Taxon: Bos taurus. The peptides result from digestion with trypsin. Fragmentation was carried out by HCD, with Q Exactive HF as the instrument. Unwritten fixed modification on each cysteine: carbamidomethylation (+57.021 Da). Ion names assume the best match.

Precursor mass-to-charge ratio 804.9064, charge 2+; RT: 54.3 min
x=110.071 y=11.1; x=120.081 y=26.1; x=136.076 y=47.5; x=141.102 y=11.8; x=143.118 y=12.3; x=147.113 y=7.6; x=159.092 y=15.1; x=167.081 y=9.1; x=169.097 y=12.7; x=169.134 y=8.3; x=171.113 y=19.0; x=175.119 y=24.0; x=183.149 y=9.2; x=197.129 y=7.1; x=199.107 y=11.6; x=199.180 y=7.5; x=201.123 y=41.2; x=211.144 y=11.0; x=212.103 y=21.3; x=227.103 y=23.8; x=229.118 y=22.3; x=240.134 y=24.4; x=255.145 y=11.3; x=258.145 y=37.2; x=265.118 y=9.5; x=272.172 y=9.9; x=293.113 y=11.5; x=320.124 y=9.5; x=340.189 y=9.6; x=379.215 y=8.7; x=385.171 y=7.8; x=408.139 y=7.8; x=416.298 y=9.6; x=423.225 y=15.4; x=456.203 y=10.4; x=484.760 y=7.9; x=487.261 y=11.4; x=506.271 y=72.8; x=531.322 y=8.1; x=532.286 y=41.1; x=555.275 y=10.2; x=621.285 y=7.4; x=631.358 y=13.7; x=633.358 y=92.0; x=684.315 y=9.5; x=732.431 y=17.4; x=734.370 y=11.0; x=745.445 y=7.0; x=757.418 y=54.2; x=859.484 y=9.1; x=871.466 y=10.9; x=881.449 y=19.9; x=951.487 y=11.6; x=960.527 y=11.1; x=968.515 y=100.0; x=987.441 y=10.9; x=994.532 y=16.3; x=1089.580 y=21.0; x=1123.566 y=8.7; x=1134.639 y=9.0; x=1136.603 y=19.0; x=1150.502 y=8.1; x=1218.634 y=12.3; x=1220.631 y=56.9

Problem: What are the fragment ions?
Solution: 175.119 is y1 +R, 506.271 is y4 +PAY, 881.449 is y7 +FLD, 994.532 is y8 +L, 1123.566 is y9 +E, 1220.631 is y10 +P, 171.113 is b2 +GI, 258.145 is b3 +S, 240.134 is b3-H2O, 143.118 is a2, 120.081 is immonium F, 136.076 is immonium Y

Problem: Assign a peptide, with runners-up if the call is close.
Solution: GISMPELFLDPAYR
Estimated confidence: confident

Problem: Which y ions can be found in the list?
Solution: y1, y4, y7, y8, y9 and y10.

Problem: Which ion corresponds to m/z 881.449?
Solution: You are looking at y7 at m/z 881.449, which corresponds to the last 7 residues (FLDPAYR), charge 1+.